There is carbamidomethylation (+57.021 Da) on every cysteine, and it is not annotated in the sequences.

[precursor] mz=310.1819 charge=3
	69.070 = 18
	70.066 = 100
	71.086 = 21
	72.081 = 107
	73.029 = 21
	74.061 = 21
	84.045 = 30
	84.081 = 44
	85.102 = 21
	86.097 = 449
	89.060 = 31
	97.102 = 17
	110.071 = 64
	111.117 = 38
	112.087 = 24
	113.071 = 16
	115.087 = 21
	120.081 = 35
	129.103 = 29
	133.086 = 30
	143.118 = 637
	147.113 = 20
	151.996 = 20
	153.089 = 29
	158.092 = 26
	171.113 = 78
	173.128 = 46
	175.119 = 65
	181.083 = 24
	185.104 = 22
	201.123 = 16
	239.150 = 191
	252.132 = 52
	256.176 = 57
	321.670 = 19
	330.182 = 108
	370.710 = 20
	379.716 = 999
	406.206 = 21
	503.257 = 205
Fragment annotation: y7(2+) (379.716), a2 (143.118), L/I immonium (86.097), y5 (503.257), y6(2+) (330.182), V immonium (72.081), P immonium (70.066), b2 (171.113), y1 (175.119), int. VR (256.176), y5(2+) (252.132), y1-17 (158.092), R-17 immonium (112.087), y4 (406.206), y7-18(2+) (370.710), y6-17(2+) (321.670)
Suggested sequence: GLVRPGSSR
Match confidence: confident
Mods: none
Calculated mass: 927.5250 Da
Mass error: -1.2 ppm
Intensity explained: 78%
Protein match: YLP motif-containing protein 1 (YLPM1, P49750)
Protein positions: 1082-1090
Residues the ladder does not order: G1-L2, G6-S8

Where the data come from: The origin of the sample is Homo sapiens. Recorded for this sample: strain: SNU175. For digestion, trypsin was used. The spectra were recorded with HCD fragmentation.